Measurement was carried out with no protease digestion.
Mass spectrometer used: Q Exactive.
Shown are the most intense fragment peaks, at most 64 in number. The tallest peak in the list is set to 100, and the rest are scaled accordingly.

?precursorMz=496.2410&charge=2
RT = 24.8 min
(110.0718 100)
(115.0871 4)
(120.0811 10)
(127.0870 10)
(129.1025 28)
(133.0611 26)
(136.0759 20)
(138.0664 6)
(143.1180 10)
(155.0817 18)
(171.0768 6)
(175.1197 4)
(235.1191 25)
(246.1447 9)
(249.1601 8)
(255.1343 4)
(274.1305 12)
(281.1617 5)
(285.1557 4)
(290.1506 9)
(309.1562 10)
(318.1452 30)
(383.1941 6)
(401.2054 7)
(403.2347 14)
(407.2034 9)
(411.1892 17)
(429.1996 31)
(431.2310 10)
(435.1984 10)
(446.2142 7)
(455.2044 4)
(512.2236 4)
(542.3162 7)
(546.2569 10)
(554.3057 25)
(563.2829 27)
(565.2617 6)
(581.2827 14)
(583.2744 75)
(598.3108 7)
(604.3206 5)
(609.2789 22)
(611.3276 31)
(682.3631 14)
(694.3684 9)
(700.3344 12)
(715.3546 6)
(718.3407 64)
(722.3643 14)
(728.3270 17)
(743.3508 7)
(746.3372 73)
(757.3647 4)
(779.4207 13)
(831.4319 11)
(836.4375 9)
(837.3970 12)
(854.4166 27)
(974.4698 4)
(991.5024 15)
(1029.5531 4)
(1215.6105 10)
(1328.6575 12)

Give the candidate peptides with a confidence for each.
1) HPGHPGYIN | 99%

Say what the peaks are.
133.06 → y1
246.14 → y2
563.28 → y5
757.36 → y7
854.42 → y8
235.12 → b2
429.20 → b4
583.27 → b6
746.34 → b7
546.26 → y5-NH3
837.40 → y8-NH3
274.13 → b3-H2O
411.19 → b4-H2O
565.26 → b6-H2O
728.33 → b7-H2O
401.21 → a4
718.34 → a7
127.09 → internal PG-CO
155.08 → internal PG
318.15 → internal PGY
431.23 → internal PGYI
446.21 → internal PGHPG
455.20 → internal HPGY
609.28 → internal PGHPGY
110.07 → Imm-H
136.08 → Imm-Y

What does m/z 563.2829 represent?
m/z 563.2829 is y5: the last 5 residues (PGYIN), charge 1+.